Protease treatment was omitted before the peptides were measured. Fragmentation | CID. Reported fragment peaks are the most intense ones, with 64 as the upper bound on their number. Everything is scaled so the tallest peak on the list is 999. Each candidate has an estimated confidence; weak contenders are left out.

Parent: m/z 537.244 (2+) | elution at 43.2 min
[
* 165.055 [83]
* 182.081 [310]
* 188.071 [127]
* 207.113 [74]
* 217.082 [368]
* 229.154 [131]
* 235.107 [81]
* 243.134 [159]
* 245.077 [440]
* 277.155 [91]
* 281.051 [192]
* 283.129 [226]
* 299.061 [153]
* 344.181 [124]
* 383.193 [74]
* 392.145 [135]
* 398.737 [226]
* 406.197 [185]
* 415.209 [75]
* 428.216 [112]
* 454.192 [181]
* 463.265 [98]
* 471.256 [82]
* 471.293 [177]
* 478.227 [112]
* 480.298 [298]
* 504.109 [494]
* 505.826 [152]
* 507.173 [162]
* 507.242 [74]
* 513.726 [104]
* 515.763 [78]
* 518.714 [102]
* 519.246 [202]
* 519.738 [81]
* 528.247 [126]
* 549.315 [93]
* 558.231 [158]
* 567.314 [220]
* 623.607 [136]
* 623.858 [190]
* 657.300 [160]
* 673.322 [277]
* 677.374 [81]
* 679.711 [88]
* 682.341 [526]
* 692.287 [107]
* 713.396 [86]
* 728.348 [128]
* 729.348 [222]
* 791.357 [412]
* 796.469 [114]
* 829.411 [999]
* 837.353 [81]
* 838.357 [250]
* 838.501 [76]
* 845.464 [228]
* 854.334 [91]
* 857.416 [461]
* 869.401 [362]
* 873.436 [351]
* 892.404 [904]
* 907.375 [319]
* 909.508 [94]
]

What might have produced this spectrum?
DEFDGKVTY - high, 99%

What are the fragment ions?
y1 at 182.08, a2 at 217.08, b2 at 245.08, y2 at 283.13, b3 at 392.15, y7^2 at 415.21, b4 at 507.17, y5 at 567.31, y6 at 682.34, b6 at 692.29, b7 at 791.36, y7 at 829.41, b8 at 892.40
Further peaks fit a co-eluting peptide: SESLVHESW [z=2] - y4 at 558.23, y5 at 657.30, y7 at 857.42, b8 at 869.40